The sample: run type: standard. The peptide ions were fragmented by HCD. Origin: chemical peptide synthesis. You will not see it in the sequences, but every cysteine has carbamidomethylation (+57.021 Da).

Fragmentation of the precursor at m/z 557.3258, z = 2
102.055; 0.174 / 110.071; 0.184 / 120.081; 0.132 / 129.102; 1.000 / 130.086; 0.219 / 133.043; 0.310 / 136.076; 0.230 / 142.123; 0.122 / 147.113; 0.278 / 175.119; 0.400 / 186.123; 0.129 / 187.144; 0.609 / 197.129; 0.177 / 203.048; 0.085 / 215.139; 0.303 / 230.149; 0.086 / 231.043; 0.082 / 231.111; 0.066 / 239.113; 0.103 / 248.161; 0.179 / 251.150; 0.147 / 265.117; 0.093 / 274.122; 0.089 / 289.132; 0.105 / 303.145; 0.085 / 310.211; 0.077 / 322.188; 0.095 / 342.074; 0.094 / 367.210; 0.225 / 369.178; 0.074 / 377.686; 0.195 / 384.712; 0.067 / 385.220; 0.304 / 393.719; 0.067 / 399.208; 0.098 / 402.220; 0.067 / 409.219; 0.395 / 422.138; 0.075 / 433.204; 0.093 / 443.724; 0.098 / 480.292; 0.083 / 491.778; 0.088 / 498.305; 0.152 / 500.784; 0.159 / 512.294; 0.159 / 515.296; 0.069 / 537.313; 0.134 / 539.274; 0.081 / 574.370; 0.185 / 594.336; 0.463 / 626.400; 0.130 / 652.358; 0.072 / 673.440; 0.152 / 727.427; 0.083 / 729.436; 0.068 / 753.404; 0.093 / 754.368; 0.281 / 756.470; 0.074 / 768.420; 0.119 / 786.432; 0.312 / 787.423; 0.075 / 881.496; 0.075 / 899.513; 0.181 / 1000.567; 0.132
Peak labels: H immonium 110.071 | y1-H2O 129.102 | y1-NH3 130.086 | C(cam) immonium 133.043 | y1 147.113 | a2 187.144 | b2-H2O 197.129 | b2 215.139 | y2-H2O 230.149 | y2 248.161 | b3-H2O 310.211 | y3-H2O 367.210 | y6-H2O²⁺ 384.712 | y3 385.220 | y6²⁺ 393.719 | internal LCK 402.220 | y4-H2O 480.292 | y8-H2O²⁺ 491.778 | y4 498.305 | y8²⁺ 500.784 | internal CKIH 539.274 | y5 626.400 | b6 729.436 | y6-H2O 768.420 | y6 786.432 | y7-H2O 881.496 | y7 899.513 | y8 1000.567
First choice: ITLCKIHTK (confidence 99%)
Elemental formula: C49H88N14O13S | Calculated mass: 1112.6376 Da | Measured neutral mass: 1112.637 Da | Residues the ladder does not order: none